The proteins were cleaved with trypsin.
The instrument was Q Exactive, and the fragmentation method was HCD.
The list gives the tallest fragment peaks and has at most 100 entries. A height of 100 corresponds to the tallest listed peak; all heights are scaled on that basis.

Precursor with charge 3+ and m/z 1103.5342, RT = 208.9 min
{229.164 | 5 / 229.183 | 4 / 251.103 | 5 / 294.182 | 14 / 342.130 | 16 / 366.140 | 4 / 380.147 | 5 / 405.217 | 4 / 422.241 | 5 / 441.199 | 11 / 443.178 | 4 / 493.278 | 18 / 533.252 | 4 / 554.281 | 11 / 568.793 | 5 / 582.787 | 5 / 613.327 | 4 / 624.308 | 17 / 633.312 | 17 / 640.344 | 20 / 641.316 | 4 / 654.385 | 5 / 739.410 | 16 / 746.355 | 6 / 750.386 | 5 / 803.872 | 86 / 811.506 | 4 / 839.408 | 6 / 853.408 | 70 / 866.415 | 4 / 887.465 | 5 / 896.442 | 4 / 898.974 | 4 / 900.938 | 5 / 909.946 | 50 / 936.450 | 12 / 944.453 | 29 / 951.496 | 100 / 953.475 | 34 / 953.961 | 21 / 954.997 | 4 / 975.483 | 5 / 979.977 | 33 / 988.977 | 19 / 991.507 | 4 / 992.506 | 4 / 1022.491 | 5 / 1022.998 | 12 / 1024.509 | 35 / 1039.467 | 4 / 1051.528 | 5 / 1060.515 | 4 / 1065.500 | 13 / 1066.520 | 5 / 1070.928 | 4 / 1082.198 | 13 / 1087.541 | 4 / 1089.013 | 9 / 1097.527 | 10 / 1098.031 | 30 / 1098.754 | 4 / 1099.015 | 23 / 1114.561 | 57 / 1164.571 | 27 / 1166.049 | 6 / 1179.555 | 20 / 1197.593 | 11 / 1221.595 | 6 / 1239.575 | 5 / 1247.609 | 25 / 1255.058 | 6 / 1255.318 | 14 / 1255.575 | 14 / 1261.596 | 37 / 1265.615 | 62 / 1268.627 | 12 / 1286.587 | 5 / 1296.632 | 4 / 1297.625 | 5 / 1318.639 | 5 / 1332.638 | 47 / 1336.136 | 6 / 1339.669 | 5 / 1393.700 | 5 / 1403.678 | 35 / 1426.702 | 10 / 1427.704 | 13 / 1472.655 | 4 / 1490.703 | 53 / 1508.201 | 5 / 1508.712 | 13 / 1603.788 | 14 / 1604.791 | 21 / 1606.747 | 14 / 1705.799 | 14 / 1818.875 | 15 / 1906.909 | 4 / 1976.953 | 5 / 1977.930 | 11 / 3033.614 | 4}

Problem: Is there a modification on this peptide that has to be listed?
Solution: Yes. Modification(s): oxidation on M20.

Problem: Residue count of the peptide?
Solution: Number of residues: 29.

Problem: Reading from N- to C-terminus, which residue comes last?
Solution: That is lysine (K).

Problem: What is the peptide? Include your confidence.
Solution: DLIDRHGEEVTPEDVLSAAM(ox)YPDVFAQFK
Assignment confidence: 99%

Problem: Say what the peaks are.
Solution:
951.496  y8
803.872  b14++
853.408  b15++
1265.615  b11
1114.561  y9
1490.703  y13
909.946  b16++
1332.638  y11
1261.596  y10
1024.509  b19++
1403.678  y12
953.475  b17++
979.977  b18-H2O++
1098.031  b20++
944.453  b17-H2O++
1164.571  b10
1247.609  b11-H2O
1604.791  y14 M+1
1179.555  b21++
640.344  y5
988.977  b18++
493.278  y4
624.308  b11-H2O++
633.312  b11++
739.410  y6
342.130  int. PED
1818.875  b16
294.182  y2
1603.788  y14
1606.747  b14
1705.799  b15
1082.198  prec-CH4SO+++
1065.500  b9
1508.712  b27++ M+1
936.450  b8
1268.627  y11-CH4SO
554.281  int. PEDVL
441.199  int. PEDV
1197.593  y10-CH4SO
1097.527  prec-H2O+++
1426.702  y25++
1089.013  b20-H2O++
746.355  b13++
582.787  b10++
1508.201  b27++
1339.669  y12-CH4SO
750.386  b6
900.938  b16-H2O++
1976.953  b18
1022.491  y18++
422.241  y3
533.252  b9++
405.217  y3-NH3
443.178  int. TPED
613.327  b5
641.316  int. PEDVLS